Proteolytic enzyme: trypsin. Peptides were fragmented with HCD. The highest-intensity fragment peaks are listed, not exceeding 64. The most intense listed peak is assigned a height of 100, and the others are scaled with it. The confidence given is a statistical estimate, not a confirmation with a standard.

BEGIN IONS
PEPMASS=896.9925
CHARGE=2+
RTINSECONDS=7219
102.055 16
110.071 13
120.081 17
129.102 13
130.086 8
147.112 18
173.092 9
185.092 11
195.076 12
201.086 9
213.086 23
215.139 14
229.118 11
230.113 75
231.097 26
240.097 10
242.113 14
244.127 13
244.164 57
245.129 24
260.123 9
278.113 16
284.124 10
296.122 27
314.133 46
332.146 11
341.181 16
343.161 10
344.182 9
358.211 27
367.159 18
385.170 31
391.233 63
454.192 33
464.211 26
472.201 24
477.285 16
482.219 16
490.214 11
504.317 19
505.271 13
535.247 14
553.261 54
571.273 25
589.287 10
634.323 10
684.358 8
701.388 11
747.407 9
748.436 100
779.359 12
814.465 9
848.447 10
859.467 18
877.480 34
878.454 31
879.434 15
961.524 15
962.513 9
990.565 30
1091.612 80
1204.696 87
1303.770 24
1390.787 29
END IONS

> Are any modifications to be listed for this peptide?
None to report.

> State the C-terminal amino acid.
K (lysine).

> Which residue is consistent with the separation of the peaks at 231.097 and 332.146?
That is a gap of 101.049, so it matches threonine (T) (residue mass 101.048).

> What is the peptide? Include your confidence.
ETTASVITLEPFIFPK
Assignment confidence: confident, 99%

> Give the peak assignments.
* 102.055 = a_1
* 120.081 = imm. F
* 129.102 = y_1-18
* 130.086 = y_1-17
* 147.112 = y_1
* 173.092 = internal TA
* 213.086 = b_2-18
* 215.139 = internal IT
* 231.097 = b_2
* 242.113 = internal TAS-18
* 244.164 = y_2
* 245.129 = internal PF
* 260.123 = internal TAS
* 314.133 = b_3-18
* 332.146 = b_3
* 344.182 = internal TLE
* 358.211 = internal PFI
* 385.170 = b_4-18
* 391.233 = y_3
* 472.201 = b_5-18
* 490.214 = b_5
* 504.317 = y_4
* 571.273 = b_6-18
* 589.287 = b_6
* 684.358 = b_7-18
* 748.436 = y_6
* 859.467 = y_7-18
* 877.480 = y_7
* 990.565 = y_8
* 1091.612 = y_9
* 1204.696 = y_10
* 1303.770 = y_11
* 1390.787 = y_12